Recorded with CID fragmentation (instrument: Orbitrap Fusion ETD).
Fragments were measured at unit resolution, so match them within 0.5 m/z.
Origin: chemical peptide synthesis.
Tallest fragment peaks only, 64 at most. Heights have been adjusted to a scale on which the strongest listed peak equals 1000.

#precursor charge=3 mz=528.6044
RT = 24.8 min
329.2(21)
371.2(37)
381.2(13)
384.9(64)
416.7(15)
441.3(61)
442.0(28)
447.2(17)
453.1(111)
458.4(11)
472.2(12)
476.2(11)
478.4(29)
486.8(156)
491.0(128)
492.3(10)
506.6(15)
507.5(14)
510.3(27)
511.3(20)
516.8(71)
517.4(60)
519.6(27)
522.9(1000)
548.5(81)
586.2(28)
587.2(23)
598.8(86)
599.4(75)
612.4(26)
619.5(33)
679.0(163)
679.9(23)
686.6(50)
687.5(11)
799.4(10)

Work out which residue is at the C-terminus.
Arginine (R)

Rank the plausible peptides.
QVC(cam)TDVIRGPEGPR (prob. 0.99)

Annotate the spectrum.
329.2 y3; 371.2 b3-17; 384.9 y7^2+; 453.1 y12^3+; 486.8 b8^2+; 491.0 y9^2+; 522.9 precursor-18^3+; 548.5 y10^2+; 586.2 b5-18; 598.8 y11^2+; 612.4 y6; 679.0 y12^2+

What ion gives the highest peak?
The ion precursor-18^3+ gives the peak at m/z 522.9; it corresponds to the whole peptide after loss of water.

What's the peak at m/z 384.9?
The ion y7^2+ accounts for m/z 384.9: the last 7 residues (RGPEGPR), charge 2+.

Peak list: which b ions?
b8.

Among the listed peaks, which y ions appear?
y3, y6, y7, y9, y10, y11 and y12.